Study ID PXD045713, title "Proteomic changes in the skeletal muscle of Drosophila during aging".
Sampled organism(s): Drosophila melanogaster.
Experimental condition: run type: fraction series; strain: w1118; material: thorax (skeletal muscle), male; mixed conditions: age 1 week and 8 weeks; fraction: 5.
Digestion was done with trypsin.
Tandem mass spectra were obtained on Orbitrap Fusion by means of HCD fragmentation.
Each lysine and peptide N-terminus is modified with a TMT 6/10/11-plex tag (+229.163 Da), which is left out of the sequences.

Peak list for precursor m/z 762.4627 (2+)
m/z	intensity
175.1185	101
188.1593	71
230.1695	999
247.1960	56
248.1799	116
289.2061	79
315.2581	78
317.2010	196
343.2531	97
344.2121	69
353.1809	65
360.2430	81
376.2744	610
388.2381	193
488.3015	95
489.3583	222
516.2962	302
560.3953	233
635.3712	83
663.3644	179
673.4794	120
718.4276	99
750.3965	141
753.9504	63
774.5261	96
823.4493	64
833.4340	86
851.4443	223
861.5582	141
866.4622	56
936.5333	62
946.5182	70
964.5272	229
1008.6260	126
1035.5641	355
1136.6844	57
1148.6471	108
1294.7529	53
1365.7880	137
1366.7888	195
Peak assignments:
y1: 376.27
y2: 489.36
y3: 560.40
y4: 673.48
y5: 774.53
y6: 861.56
y7: 1008.63
y8: 1136.68
b1: 317.20
b2: 388.24
b3: 516.30
b4: 663.36
b5: 750.40
b6: 851.44
b7: 964.53
b8: 1035.56
b9: 1148.65
b6-H2O: 833.43
b7-H2O: 946.52
a1: 289.21
a2: 360.24
a3: 488.30
a4: 635.37
a6: 823.45
a7: 936.53
p-NH3++: 753.95
cleaved tag: 230.17
Call: SAQFSTLAIK (firm, 99%)
PTMs: only the fixed ones
Theoretical neutral mass: 1522.9125 Da
Precursor mass error: -1.1 ppm
Matched intensity: 81%
Bonds covered: 9 of 9
Taxon: Drosophila melanogaster
Precursor neutral mass: 1522.911 Da
Order not shown by the fragments: none